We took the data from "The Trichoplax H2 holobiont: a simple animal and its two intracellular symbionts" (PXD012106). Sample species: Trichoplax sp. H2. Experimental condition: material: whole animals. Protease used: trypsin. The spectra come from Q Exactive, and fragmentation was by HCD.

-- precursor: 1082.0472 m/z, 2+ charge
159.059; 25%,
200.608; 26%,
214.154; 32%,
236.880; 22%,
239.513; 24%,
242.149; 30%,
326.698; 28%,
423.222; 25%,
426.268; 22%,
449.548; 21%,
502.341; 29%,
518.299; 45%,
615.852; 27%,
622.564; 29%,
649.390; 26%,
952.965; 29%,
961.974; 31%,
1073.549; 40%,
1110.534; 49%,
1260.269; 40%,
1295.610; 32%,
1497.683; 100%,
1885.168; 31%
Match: QLPTIISDNAGYDSADLITR, probability 90%
Molecular formula: C93H151N25O34
Calculated mass: 2162.0855 Da
Precursor error: -2.6 ppm
Matched intensity: 51%
Cleavages seen: 5 of 19
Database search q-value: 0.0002
What each peak is: 214.154: a2; 242.149: b2; 423.222: b4-NH3; 502.341: y4; 649.390: b6-NH3; 952.965: y18-NH3^2; 1073.549: precursor-NH3^2; 1110.534: y10; 1295.610: y12; 1497.683: y14